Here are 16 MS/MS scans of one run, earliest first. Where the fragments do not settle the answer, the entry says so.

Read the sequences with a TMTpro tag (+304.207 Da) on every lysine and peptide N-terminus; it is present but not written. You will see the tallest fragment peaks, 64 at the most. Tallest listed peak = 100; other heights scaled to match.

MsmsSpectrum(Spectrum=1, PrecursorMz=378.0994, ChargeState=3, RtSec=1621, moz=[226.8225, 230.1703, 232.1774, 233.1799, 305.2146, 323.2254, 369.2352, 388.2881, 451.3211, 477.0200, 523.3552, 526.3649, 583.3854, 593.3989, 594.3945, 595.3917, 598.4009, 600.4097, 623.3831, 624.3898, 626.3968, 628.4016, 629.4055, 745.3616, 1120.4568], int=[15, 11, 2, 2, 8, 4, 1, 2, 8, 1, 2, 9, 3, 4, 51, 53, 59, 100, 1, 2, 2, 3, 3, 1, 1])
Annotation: -
Potential peptides: not identified

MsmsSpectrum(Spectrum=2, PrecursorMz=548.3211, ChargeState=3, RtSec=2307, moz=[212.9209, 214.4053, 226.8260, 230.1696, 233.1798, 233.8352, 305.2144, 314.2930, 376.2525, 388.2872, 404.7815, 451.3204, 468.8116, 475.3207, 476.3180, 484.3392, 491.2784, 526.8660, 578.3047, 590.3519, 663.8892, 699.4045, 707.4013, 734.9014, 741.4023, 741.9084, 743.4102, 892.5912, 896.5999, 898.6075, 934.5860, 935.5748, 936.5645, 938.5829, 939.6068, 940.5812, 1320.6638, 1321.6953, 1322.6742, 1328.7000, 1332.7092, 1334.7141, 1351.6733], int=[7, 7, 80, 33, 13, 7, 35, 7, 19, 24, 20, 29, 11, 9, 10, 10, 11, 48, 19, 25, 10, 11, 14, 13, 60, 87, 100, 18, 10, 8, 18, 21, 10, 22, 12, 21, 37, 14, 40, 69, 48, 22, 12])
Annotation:
* 578.3047 = y5
* 376.2525 = b1 +A
* 404.7815 = b2++ +K
* 468.8116 = b3++ +Q
* 590.3519 = b5++ +EN
* 663.8892 = b6++ +F
* 699.4045 = b7++ +A
* 305.2144 = whole tag
Potential peptides:
- AKQENFAAR - 0.90
Protein match: Ribosomal RNA large subunit methyltransferase E (rlmE, Q6MN40)

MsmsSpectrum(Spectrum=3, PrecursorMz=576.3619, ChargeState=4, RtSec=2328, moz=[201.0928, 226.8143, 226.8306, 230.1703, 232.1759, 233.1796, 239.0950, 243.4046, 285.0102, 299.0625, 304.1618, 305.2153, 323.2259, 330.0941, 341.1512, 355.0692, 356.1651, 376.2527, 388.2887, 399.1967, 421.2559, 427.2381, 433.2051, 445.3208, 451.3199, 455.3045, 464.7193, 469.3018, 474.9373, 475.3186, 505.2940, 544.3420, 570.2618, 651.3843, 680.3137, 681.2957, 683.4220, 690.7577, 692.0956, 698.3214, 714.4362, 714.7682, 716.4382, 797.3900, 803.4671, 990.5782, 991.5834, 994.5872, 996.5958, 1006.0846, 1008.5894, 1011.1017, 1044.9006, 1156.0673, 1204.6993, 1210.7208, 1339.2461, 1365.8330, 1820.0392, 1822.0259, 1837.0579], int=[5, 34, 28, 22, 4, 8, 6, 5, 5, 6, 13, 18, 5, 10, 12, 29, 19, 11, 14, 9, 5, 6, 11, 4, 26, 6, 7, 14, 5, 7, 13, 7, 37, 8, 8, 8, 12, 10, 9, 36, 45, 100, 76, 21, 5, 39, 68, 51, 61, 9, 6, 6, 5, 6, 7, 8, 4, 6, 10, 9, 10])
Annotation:
* 451.3199 = y1 +K
* 1365.8330 = y6
* 683.4220 = y6++
* 376.2527 = b1 +A
* 505.2940 = b2 +E
* 469.3018 = b3++ +K
* 305.2153 = whole tag
Potential peptides:
- AEKPQEQKK - 0.50

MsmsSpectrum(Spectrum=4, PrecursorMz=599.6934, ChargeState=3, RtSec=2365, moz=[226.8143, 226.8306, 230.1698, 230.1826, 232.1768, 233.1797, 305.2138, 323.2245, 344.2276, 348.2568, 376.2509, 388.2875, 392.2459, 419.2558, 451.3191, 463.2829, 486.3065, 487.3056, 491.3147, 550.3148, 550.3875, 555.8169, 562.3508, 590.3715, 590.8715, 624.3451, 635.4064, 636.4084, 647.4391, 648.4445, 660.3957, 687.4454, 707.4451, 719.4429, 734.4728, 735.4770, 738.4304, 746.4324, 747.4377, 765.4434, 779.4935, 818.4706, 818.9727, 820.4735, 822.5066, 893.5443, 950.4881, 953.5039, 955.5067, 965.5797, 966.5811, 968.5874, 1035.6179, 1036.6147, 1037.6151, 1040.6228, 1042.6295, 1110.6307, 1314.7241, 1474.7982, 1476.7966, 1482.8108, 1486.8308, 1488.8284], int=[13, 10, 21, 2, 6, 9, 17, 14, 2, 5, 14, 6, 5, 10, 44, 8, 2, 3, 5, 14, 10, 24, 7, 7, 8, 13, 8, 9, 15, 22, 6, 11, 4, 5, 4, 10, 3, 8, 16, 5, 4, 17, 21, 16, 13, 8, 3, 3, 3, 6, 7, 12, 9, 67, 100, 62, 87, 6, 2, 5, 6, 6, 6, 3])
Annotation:
* 451.3191 = y1 +K
* 550.3875 = y2 +V
* 687.4454 = y3 +H
* 344.2276 = y3++
* 392.2459 = b1 +S
* 1110.6307 = b7
* 555.8169 = b7++
* 624.3451 = b8++ +H
* 305.2138 = whole tag
Potential peptides:
- SQVATYRHVK - 0.30

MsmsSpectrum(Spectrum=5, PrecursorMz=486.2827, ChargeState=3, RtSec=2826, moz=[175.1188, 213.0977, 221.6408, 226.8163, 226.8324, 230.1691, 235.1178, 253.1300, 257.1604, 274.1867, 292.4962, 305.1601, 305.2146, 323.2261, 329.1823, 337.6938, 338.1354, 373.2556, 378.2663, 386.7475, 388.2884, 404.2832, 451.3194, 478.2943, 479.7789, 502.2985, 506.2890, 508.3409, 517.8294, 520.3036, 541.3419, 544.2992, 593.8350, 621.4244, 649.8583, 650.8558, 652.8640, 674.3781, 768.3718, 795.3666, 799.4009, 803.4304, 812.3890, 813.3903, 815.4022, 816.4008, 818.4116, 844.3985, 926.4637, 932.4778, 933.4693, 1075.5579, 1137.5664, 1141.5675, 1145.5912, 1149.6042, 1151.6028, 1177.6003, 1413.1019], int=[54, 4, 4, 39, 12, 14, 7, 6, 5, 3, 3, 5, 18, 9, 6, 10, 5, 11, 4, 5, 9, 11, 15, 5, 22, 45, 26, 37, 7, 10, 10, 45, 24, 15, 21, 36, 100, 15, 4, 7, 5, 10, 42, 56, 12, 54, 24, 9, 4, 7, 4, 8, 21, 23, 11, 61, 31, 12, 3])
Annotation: -
Potential peptides: not identified

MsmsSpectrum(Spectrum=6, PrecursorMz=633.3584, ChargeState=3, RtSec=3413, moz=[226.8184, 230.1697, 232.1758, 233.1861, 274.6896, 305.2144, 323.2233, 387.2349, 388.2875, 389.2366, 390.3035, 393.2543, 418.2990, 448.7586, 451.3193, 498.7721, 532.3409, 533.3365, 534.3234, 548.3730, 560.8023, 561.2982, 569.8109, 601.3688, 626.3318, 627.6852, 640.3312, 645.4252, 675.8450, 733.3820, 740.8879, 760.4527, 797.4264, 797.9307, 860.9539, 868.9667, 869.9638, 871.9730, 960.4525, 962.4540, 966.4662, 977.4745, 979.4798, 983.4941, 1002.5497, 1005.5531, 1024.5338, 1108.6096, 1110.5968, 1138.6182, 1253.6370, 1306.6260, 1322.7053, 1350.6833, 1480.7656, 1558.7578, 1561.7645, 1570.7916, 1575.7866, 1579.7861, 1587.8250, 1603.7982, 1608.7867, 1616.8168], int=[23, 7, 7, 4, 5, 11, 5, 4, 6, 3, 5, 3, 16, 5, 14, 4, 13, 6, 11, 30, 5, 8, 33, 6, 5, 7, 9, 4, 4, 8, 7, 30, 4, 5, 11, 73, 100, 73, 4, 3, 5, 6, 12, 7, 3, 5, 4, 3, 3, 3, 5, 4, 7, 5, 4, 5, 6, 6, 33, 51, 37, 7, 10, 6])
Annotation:
* 451.3193 = y1 +K
* 548.3730 = y2 +P
* 274.6896 = y2++
* 760.4527 = y4 +PD
* 1480.7656 = y10
* 740.8879 = y10++
* 418.2990 = b1 +L
* 1138.6182 = b7
* 569.8109 = b7++
* 1350.6833 = b9 +PD
* 675.8450 = b9++
* 560.8023 = b7-H2O++
* 561.2982 = b7-NH3++
* 390.3035 = a1
* 1322.7053 = a9
* 627.6852 = prec-NH3+++
* 305.2144 = whole tag
Potential peptides:
- LRDFSSQPDPK - 0.90
Protein match: Uncharacterized protein (Bd3728, Q6MH34)

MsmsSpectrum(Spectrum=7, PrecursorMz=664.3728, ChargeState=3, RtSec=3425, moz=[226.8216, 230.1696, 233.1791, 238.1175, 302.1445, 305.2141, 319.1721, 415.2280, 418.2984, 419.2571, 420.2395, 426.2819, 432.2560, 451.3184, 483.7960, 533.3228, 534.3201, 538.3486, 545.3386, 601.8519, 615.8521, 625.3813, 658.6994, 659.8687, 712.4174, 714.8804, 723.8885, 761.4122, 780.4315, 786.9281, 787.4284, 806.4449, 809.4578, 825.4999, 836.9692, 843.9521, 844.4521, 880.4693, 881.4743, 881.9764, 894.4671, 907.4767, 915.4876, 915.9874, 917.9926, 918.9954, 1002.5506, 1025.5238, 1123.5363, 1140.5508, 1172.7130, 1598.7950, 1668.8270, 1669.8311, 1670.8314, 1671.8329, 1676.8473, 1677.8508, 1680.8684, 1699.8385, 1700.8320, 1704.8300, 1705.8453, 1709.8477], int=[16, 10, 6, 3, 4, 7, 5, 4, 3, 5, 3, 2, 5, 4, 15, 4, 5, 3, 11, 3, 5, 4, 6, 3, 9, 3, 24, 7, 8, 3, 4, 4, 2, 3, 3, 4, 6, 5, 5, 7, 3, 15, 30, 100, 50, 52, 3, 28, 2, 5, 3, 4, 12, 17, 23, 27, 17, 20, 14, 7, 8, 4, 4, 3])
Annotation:
* 319.1721 = y3 +GSR
* 432.2560 = y4 +L
* 545.3386 = y5 +I
* 761.4122 = y7 +SE
* 1025.5238 = y9 +TY
* 1140.5508 = y10 +D
* 786.9281 = y11++ +K
* 419.2571 = b1 +N
* 426.2819 = b2++ +K
* 483.7960 = b3++ +D
* 534.3201 = b4++ +T
* 615.8521 = b5++ +Y
* 723.8885 = b7++ +SE
* 780.4315 = b8++ +I
* 836.9692 = b9++ +L
* 302.1445 = y3-NH3
* 415.2280 = y4-NH3
* 714.8804 = b7-H2O++
* 658.6994 = prec-NH3+++
* 305.2141 = whole tag
* 787.4284 = y11++ 13C
Potential peptides:
- NKDTYSEILGSR - 0.99
Protein match: Alkylphosphonate ABC transporter (B9G79_14220, A0A1Z3NAY7)

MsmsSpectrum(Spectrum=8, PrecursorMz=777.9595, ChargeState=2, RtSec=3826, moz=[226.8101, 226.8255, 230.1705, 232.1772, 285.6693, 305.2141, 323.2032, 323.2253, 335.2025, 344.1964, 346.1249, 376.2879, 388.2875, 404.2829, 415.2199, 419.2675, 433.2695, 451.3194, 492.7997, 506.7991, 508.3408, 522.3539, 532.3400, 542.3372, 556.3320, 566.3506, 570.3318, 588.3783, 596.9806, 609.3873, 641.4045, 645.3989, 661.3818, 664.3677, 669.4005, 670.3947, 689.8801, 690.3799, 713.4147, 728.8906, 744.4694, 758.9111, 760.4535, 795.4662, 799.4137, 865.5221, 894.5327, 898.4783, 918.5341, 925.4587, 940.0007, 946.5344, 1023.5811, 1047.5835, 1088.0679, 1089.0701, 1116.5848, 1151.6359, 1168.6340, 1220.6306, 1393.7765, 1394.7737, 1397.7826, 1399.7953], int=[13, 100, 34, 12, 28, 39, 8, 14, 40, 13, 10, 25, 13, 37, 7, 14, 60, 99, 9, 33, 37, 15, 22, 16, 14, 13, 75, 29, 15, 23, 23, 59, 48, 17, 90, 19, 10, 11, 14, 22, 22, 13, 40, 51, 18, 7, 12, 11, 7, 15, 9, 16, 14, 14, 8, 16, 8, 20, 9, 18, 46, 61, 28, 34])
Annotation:
* 451.3194 = y1 +K
* 508.3408 = y2 +G
* 609.3873 = y3 +T
* 795.4662 = y4 +W
* 894.5327 = y5 +V
* 1023.5811 = y6 +E
* 1151.6359 = y7 +Q
* 404.2829 = b1 +V
* 532.3400 = b2 +Q
* 661.3818 = b3 +E
* 760.4535 = b4 +V
* 946.5344 = b5 +W
* 1047.5835 = b6 +T
* 376.2879 = a1
* 918.5341 = a5
* 305.2141 = whole tag
Potential peptides:
- VQEVWTGK - 0.99
Protein match: Uncharacterized protein (Bd0086, Q6MRJ3)
Probably mixed in: QHVPVFVTDEMVGHK (3+), giving b2 570.3318, y2 588.3783, y3 645.3989, b3 669.4005, y4 744.4694, b5 865.5221, y8 1220.6306

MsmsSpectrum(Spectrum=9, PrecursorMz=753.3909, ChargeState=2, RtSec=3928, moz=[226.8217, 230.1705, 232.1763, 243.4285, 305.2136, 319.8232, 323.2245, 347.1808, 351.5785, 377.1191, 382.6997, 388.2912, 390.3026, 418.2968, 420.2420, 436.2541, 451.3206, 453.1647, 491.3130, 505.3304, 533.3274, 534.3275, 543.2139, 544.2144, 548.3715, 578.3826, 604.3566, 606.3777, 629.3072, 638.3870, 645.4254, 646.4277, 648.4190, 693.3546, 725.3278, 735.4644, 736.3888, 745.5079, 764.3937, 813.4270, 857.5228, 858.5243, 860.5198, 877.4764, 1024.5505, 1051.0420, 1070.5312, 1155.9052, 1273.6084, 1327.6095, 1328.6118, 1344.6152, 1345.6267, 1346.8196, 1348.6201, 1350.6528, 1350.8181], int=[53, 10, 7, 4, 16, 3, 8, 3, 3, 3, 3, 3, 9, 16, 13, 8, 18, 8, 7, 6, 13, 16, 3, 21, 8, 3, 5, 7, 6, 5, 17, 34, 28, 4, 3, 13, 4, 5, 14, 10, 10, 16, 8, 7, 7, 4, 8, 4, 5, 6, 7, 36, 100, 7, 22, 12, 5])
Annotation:
* 629.3072 = y5
* 813.4270 = y7 +AI
* 1070.5312 = y9 +QE
* 436.2541 = b1 +M
* 693.3546 = b3 +QE
* 764.3937 = b4 +A
* 877.4764 = b5 +I
* 1024.5505 = b6 +F
* 305.2136 = whole tag
Potential peptides:
- MQEAIFYSGR - 0.90
Protein match: Membrane-bound lytic murein transglycosylase, putative (Bd3243, Q6MIC1)

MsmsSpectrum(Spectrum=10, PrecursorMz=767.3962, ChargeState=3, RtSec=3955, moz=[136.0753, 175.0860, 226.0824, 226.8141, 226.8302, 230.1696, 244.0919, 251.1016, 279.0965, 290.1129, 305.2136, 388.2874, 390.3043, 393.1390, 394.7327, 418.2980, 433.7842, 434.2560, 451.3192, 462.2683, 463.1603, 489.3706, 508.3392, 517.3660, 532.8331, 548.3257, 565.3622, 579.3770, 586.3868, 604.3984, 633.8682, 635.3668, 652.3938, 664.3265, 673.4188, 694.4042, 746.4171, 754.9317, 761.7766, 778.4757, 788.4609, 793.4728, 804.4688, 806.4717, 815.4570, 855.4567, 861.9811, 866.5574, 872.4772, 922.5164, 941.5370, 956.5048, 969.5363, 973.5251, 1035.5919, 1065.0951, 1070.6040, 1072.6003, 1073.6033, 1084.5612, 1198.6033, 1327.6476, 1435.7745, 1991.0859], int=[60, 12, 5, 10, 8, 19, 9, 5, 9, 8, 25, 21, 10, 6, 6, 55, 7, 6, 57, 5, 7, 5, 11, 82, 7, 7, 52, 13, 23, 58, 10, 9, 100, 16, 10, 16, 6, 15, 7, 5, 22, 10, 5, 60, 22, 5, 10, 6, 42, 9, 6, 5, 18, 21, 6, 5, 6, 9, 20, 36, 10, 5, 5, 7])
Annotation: -
Potential peptides: no confident match

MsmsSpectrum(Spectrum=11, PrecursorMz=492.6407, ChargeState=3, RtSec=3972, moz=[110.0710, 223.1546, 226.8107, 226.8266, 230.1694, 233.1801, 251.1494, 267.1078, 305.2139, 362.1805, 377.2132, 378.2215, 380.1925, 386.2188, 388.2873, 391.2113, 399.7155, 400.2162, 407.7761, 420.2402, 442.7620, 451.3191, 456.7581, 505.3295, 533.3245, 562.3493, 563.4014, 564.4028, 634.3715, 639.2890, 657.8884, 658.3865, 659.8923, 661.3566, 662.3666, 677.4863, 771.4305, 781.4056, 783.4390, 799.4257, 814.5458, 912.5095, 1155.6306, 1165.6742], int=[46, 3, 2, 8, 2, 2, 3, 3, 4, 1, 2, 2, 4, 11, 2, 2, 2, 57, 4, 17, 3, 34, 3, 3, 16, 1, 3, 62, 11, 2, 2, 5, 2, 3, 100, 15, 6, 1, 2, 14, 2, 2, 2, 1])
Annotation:
* 451.3191 = y1 +K
* 564.4028 = y2 +L
* 677.4863 = y3 +I
* 814.5458 = y4 +H
* 407.7761 = y4++
* 420.2402 = b1 +D
* 533.3245 = b2 +L
* 662.3666 = b3 +E
* 799.4257 = b4 +H
* 400.2162 = b4++
* 912.5095 = b5 +I
* 456.7581 = b5++
* 391.2113 = b4-H2O++
* 505.3295 = a2
* 634.3715 = a3
* 771.4305 = a4
* 223.1546 = int. HI-CO
* 251.1494 = int. HI
* 267.1078 = int. EH
* 362.1805 = int. LEH-H2O
* 380.1925 = int. LEH
* 110.0710 = imm H
* 305.2139 = whole tag
Potential peptides:
- DLEHILK - 0.99
Protein match: Peptidase C1A papain C-terminal domain-containing protein (Bd3247, Q6MIB8)

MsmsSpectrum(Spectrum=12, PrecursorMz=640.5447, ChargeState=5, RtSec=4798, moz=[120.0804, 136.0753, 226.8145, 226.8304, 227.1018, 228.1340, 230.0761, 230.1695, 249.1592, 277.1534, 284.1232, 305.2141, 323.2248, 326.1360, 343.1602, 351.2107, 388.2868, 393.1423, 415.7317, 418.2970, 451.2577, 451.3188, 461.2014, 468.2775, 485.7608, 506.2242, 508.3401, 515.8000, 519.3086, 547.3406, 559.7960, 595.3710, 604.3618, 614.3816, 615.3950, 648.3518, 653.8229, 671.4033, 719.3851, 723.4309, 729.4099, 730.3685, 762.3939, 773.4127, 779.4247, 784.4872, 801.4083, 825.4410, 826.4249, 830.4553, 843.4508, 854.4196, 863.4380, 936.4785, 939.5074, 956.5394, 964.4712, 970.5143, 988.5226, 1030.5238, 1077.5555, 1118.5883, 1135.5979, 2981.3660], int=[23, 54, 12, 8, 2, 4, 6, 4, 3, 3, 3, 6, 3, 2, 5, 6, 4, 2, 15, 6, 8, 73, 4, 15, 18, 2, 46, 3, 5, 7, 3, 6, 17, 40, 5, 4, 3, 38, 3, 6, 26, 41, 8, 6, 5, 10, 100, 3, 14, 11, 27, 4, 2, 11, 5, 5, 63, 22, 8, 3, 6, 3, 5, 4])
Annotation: -
Potential peptides: unknown
A peptide near this m/z would explain some peaks: LEGPEASFLYGK (3+), giving y1 451.3188, y2 508.3401, b2 547.3406, b3 604.3618, y3 671.4033, y4 784.4872, b5 830.4553, b7 988.5226, b8 1135.5979

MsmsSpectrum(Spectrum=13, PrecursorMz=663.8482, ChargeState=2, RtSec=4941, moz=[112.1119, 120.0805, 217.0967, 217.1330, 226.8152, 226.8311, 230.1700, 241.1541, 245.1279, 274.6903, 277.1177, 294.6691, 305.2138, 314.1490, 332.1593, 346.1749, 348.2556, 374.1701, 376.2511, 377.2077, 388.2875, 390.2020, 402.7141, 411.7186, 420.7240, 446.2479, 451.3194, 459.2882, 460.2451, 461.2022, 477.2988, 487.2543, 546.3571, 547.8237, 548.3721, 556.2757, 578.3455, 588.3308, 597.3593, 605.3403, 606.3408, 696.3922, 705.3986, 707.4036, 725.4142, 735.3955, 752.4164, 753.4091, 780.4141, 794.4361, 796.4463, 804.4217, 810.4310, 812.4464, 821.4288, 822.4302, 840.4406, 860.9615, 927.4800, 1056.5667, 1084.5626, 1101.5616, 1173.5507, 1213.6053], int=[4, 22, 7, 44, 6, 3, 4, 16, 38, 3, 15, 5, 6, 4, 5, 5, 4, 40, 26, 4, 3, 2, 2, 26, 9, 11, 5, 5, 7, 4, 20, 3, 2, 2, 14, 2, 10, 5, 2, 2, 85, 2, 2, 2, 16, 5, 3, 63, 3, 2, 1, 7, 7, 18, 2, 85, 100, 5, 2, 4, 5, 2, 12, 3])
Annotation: -
Potential peptides: no peptide assigned

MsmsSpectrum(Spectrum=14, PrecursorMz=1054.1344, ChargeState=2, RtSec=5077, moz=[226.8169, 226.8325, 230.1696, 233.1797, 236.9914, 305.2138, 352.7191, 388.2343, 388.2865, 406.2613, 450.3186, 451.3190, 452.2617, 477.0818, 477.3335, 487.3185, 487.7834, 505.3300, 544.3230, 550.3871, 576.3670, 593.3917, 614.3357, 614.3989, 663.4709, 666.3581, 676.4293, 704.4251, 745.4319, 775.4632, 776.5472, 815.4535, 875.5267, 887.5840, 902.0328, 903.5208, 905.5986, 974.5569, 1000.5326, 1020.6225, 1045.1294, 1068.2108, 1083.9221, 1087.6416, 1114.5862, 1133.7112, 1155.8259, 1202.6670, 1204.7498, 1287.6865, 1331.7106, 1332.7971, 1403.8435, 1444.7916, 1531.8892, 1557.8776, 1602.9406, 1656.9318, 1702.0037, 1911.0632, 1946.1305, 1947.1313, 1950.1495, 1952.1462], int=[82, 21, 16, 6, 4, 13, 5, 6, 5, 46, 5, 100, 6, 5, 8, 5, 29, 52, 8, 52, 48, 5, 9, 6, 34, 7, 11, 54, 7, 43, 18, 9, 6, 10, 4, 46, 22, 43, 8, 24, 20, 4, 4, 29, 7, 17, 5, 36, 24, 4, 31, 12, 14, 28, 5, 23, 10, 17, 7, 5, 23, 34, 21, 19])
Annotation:
* 451.3190 = y1 +K
* 550.3871 = y2 +V
* 663.4709 = y3 +L
* 905.5986 = y5 +EL
* 1020.6225 = y6 +D
* 1133.7112 = y7 +L
* 1204.7498 = y8 +A
* 1332.7971 = y9 +Q
* 1403.8435 = y10 +A
* 1531.8892 = y11 +Q
* 1602.9406 = y12 +A
* 1702.0037 = y13 +V
* 406.2613 = b1 +T
* 505.3300 = b2 +V
* 576.3670 = b3 +A
* 704.4251 = b4 +Q
* 775.4632 = b5 +A
* 903.5208 = b6 +Q
* 974.5569 = b7 +A
* 1087.6416 = b8 +L
* 1202.6670 = b9 +D
* 1331.7106 = b10 +E
* 1444.7916 = b11 +L
* 1557.8776 = b12 +L
* 1656.9318 = b13 +V
* 887.5840 = y5-H2O
* 487.3185 = b2-H2O
* 477.3335 = a2
* 676.4293 = a4
* 875.5267 = a6
* 1045.1294 = prec-H2O++
* 305.2138 = whole tag
Potential peptides:
- TVAQAQALDELLVK - 0.99
Protein match: Adenylate kinase (adk, P61115)

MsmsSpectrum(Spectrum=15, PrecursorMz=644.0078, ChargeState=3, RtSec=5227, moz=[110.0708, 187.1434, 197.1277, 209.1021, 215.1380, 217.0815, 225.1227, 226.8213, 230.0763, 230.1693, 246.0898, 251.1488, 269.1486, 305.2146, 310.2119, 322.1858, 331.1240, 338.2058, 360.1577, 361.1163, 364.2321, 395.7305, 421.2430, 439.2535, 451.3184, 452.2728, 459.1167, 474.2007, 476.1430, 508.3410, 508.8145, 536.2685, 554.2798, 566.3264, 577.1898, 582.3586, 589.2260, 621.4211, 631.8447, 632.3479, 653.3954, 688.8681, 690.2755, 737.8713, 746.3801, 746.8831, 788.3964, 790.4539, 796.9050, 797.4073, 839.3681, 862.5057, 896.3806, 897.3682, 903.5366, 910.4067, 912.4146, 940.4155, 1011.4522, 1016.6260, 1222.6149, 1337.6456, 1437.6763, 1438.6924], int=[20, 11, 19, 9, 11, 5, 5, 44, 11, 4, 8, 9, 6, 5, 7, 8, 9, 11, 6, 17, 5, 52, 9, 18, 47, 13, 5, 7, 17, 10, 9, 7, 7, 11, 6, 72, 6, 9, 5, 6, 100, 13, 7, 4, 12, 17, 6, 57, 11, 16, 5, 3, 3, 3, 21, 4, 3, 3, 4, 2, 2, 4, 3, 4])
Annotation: -
Potential peptides: none found

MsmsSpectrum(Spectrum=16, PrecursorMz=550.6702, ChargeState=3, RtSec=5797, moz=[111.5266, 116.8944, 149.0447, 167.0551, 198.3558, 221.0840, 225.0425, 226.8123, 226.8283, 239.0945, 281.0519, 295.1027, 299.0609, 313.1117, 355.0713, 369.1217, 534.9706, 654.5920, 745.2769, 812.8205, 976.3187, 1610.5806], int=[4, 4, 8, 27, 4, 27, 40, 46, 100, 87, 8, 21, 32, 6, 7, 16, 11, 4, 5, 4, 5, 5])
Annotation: -
Potential peptides: unidentified

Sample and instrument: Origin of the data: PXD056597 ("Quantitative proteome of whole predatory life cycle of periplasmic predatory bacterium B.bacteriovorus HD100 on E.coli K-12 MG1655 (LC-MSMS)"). The sample was prepared from Bdellovibrio bacteriovorus HD100. Cell pellets boiled in SDS/DTT, SP3 cleanup, trypsin digestion, TMTpro 18-plex labelling with pooled reference, high-pH reversed-phase prefractionation into 9 pools, nano-LC C18 DDA on Orbitrap with HCD. Sample details: strain: HD100 and K-12 MG1655; material: cell pellet; genotype: wild type; medium: Ca/HEPES buffer. Cleaved with trypsin. Analysis was carried out on Orbitrap Fusion Lumos.